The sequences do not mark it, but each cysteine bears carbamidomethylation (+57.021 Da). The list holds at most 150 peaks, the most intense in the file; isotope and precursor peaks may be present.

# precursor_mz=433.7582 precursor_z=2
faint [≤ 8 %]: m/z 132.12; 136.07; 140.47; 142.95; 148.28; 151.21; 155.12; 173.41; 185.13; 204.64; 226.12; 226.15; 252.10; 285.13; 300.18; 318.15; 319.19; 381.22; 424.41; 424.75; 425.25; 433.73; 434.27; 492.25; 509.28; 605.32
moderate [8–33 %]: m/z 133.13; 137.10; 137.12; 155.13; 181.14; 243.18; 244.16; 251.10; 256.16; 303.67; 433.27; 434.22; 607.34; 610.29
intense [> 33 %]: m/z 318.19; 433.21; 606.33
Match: QK(+4)PQAER(+6)
Certainty: 99%
Mods: a SILAC label on K2 and a heavy SILAC label on R7
Molecular formula: C29[13C]6H57[2H]4N13O12
Calculated mass: 865.5015 Da
Precursor error: +0.4 ppm
Share of listed intensity explained: 42%
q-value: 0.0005
From protein: Elongation factor 1-gamma (EEF1G, P26641)
Species: Homo sapiens
Assigned peaks: 181.14 y1, 226.12 PQ internal, 243.18 b2-H2O, 244.16 b2-NH3, 303.67 y5^2+, 381.22 y3, 424.75 precursor-H2O^2+, 425.25 precursor-NH3^2+, 492.25 y4-NH3, 509.28 y4, 606.33 y5, 607.34 y5 M+1

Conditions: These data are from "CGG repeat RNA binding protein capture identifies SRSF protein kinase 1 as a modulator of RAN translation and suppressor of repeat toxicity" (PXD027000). Sample organism: Homo sapiens. Sample details: strain: HEK293T; material: cells; extract: FLAG pull-down of PP7-tagged RNA. The protease used was trypsin. Instrument: Orbitrap Fusion (fragmentation by HCD).